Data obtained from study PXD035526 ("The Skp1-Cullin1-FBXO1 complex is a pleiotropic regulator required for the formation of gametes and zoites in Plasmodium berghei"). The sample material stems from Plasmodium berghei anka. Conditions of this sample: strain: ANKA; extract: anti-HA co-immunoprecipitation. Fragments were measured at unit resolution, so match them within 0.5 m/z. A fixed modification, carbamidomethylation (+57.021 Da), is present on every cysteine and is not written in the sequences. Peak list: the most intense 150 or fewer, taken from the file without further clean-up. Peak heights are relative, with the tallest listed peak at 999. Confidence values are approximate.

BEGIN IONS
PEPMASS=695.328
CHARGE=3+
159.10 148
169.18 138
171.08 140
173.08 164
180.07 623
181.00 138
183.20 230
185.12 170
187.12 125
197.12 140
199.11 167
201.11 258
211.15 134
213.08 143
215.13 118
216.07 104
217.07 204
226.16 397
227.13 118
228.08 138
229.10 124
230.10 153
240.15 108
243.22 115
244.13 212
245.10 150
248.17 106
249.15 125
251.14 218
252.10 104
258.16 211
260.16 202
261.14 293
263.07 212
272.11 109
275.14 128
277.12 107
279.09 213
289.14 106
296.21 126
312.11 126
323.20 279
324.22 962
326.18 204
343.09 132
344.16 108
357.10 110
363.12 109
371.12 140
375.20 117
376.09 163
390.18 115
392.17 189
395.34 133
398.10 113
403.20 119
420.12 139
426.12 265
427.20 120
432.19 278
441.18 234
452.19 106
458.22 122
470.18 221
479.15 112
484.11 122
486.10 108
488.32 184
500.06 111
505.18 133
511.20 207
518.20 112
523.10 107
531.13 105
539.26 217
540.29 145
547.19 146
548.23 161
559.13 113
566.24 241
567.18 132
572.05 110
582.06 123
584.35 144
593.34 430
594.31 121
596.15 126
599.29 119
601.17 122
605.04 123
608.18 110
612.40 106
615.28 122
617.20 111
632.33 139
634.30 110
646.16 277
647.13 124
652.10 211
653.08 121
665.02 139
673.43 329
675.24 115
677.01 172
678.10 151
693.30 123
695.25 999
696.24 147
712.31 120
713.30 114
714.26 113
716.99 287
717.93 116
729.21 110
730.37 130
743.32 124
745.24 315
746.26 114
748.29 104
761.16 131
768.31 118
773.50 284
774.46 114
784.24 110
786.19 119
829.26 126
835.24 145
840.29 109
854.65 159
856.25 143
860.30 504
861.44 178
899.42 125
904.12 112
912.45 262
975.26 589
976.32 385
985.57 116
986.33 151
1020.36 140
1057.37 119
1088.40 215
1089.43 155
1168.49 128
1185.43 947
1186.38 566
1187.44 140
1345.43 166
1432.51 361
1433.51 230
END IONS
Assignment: IM(ox)DYLSCPLDDVVDREK
Probability correct: 0.99
Modified residues: oxidation on M2
Elemental formula: C88H142N22O32S2
Calculated mass: 2082.9602 Da
Neutral mass: 2082.962 Da
Peak assignments: 1185.43: y10 | 975.26: y8 | 1186.38: y10 iso1 | 860.30: y7 | 593.34: y10^2 | 976.32: y8 iso1 | 1432.51: y12 | 673.43: y11^2 | 745.24: y6 | 773.50: y13^2 | 432.19: y3 | 646.16: y5 | 912.45: y15^2 | 1433.51: y12 iso1 | 1088.40: y9 | 652.10: b5 | 488.32: y8^2 | 861.44: y7 iso1 | 1345.43: y11 | 376.09: b3 | 1089.43: y9 iso1 | 547.19: y4 | 647.13: y5 iso1 | 746.26: y6 iso1